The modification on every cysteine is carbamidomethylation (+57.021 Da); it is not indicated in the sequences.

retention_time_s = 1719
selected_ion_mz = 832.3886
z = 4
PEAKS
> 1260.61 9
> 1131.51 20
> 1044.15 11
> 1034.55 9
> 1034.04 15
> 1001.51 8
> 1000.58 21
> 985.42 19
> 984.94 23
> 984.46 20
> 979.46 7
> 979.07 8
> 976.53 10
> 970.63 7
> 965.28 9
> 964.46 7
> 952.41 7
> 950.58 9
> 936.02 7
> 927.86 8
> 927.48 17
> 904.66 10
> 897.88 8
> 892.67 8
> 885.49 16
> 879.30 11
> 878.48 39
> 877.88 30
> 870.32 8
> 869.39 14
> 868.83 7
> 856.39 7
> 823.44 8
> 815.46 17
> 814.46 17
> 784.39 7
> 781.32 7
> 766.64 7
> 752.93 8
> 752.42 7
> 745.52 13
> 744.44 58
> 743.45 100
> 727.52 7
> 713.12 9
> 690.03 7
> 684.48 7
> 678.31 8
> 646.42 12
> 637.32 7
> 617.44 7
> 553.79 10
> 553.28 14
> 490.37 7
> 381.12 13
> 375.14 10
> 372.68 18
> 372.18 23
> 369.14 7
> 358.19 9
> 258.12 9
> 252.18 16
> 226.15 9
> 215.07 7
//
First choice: NHEEEM(+15.99)LALRGQTGGDVNVEMDAAPGVDLSR (99%)
PTMs: oxidation on M6
Error: -1.5 ppm
Matched intensity: 48%
Order not shown by the fragments: N1-H2, E4-Q12, T13-D16, G26-V27, L29-R31
Explained peaks: 375.14 (y3) | 490.37 (y4) | 646.42 (y6) | 743.45 (y7) | 814.46 (y8) | 885.49 (y9) | 1000.58 (y10) | 1131.51 (y11) | 1260.61 (y12) | 252.18 (b2) | 381.12 (b3) | 713.12 (b12++) | 877.88 (b16++) | 927.48 (b17++) | 984.46 (b18++) | 1034.04 (b19++) | 358.19 (y3-NH3) | 952.41 (b8-H2O) | 868.83 (b16-H2O++) | 744.44 (y7 isotope) | 1001.51 (y10 isotope)

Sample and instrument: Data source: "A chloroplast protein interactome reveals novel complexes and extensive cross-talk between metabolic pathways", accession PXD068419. The sample was prepared from Chlamydomonas reinhardtii. Sample details: material: cells; genotype: expressing Venus-3xFLAG-tagged chloroplast protein; treatment: anti-FLAG affinity purification; medium: TP medium, air bubbling, 150 umol photons m-2 s-1 light; extract: FLAG pull-down eluate, in-gel tryptic digest. Protease used: trypsin. Note that the instrument was Orbitrap Fusion Lumos. Fragment masses are of low resolution, good to about 0.5 m/z.